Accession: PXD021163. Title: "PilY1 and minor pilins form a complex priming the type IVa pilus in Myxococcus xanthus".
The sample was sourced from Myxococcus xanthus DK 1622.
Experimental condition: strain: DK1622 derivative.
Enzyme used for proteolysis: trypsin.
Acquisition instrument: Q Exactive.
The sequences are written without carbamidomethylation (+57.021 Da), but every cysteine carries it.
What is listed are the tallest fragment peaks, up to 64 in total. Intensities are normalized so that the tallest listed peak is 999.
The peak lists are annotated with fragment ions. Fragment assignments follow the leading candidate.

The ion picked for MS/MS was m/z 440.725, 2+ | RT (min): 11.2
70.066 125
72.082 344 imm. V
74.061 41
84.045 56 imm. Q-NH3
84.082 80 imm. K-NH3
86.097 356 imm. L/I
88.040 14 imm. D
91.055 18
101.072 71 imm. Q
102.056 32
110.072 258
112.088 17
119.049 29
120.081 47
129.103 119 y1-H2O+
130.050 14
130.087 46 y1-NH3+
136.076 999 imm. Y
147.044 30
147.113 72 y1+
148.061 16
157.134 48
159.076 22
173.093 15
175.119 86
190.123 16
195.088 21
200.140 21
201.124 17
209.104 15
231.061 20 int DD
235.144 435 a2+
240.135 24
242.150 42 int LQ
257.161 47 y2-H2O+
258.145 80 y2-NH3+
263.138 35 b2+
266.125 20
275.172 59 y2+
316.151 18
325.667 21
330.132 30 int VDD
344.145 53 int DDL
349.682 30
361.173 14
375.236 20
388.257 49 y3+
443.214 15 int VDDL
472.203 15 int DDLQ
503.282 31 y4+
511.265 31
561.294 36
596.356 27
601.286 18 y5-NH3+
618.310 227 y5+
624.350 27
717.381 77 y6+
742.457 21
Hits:
- YVDDLQK: near certain
Calculated monoisotopic mass: 879.4338 Da; Share of listed intensity explained: 74%; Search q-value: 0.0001; Protein match: Chromosome segregation protein SMC (MXAN_3550, Q1D6I0); Taxon: Myxococcus xanthus; Measured neutral mass: 879.435 Da; Order taken from the database: none